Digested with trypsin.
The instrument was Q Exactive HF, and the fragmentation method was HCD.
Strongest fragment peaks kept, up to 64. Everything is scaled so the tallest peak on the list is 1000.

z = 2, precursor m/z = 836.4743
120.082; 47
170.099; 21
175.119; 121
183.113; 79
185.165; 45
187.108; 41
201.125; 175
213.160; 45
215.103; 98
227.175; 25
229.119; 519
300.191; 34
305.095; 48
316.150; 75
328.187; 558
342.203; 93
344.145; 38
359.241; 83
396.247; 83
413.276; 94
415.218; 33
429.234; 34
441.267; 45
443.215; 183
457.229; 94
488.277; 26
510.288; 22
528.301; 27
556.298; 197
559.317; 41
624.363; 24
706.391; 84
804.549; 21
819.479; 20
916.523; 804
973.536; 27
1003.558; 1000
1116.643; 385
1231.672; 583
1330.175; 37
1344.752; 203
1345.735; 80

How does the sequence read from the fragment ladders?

The precursor's neutral mass is 1670.934 Da, given m/z 836.4743 and charge 2+.

The y series is read from the C-terminus and starts from water plus a proton (19.018):
y1 175.119: +156.101 = R
y3 359.241: +184.122 = tentatively A + L/I, order unknown
y4 488.277: +129.036 = E
y5 559.317: +71.040 = A
y6 706.391: +147.074 = F
y7 819.479: +113.088 = L/I
y8 916.523: +97.044 = P
y9 1003.558: +87.035 = S
y10 1116.643: +113.085 = L/I
y11 1231.672: +115.029 = D
y12 1344.752: +113.080 = L/I
The whole peptide (MH+) lies 327.19 above the last y ion, matching a gap, left open

b ladder (N-terminus first), start = proton (1.007):
b2 229.119: +228.112 = tentatively D + L/I, or E + V, or M + P, order unknown
b3 328.187: +99.068 = V
b4 441.267: +113.080 = L/I
b5 556.298: +115.031 = D

Sequence with mass gaps: [228.112]VLDLSPLFAE[184.122]R. L = Leu or Ile.

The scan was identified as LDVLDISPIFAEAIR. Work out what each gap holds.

228.112 Da is LD, whose residues add up to 228.111.
184.122 Da is AI, whose residues add up to 184.121.
The whole peptide comes to 1670.924 Da, against 1670.934 measured.

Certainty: 0.99
Fragment ions: 175.119 (y1), 359.241 (y3), 488.277 (y4), 559.317 (y5), 706.391 (y6), 819.479 (y7), 916.523 (y8), 1003.558 (y9), 1116.643 (y10), 1231.672 (y11), 1344.752 (y12), 229.119 (b2), 328.187 (b3), 441.267 (b4), 556.298 (b5), 201.125 (a2), 300.191 (a3), 413.276 (a4), 528.301 (a5), 185.165 (int. VL-CO), 187.108 (int. DV-CO), 213.160 (int. VL), 215.103 (int. DV), 316.150 (int. DIS), 342.203 (int. LDI), 429.234 (int. LDIS), 443.215 (int. DVLD), 120.082 (immonium F)